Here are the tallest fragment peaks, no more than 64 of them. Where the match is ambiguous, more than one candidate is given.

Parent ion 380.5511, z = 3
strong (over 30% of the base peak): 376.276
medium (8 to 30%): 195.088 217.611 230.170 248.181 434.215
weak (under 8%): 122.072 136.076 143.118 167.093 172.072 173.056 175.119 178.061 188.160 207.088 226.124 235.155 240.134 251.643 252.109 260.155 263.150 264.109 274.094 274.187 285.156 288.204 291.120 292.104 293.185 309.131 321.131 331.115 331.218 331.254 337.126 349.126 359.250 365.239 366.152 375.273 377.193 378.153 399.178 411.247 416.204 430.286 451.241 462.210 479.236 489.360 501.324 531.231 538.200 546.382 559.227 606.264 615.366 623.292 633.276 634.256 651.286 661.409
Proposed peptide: GHNGLDGLK[TMT6plex] (confidence 0.99)
PTMs: a TMT 6/10/11-plex tag on K9
Chemical formula: C46[13C]4H83N14[15N]O15
Calculated mass: 1138.6298 Da
Precursor error: +1.5 ppm
Bond coverage: 7 of 8
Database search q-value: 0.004
Species: Homo sapiens
Stretches of unproven order: G1-H2
Fragment matches: y1 (376.276), y2 (489.360), y3 (546.382), y4 (661.409), b2 (195.088), b3 (309.131), b4 (366.152), b5 (479.236), b7 (651.286), y1-NH3 (359.250), b3-H2O (291.120), b3-NH3 (292.104), b4-NH3 (349.126), b5-NH3 (462.210), b7-H2O (633.276), b7-NH3 (634.256), a2 (167.093), a5 (451.241), a7 (623.292), internal-NG (172.072), internal-DG (173.056), internal-HN (252.109), internal-NGL (285.156), whole tag (230.170)

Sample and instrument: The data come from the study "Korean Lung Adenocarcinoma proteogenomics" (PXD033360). Sample from Homo sapiens. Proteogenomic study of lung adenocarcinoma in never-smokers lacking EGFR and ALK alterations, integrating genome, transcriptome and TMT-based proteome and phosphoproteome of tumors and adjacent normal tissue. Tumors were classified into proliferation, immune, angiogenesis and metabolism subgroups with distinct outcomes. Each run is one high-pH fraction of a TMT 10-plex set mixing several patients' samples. The sample: material: lung tissue; clinical group: never-smoker lung adenocarcinoma without EGFR or ALK alteration; extract: tryptic peptides, high-pH reversed-phase fraction, global proteome; fraction: 1. The peptides come from proteins digested with trypsin. Acquisition details: instrument Q Exactive, fragmentation HCD.